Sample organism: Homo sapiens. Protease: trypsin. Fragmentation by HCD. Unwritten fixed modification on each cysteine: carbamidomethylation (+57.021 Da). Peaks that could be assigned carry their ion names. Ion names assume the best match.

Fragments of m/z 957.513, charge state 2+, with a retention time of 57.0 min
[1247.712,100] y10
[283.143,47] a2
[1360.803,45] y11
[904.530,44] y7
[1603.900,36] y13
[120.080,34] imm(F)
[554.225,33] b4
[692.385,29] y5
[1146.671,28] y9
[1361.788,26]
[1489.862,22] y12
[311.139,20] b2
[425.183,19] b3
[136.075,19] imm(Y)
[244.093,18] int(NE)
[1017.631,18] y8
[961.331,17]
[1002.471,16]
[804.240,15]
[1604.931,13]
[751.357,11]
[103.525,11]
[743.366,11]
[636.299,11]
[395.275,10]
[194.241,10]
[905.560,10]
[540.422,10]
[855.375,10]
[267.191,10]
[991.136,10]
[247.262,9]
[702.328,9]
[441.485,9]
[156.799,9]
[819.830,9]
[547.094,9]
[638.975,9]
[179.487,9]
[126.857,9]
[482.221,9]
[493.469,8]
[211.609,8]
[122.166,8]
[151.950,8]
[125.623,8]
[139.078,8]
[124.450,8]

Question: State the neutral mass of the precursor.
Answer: The value is 1913.011 Da, the product of (m/z − 1.00728) and 2.

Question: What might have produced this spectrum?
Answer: {"FYNELTEILVRFQNK": "99%"}

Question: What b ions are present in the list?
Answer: b2, b3 and b4.

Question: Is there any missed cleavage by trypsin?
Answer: Yes; the enzyme missed 1, after R11.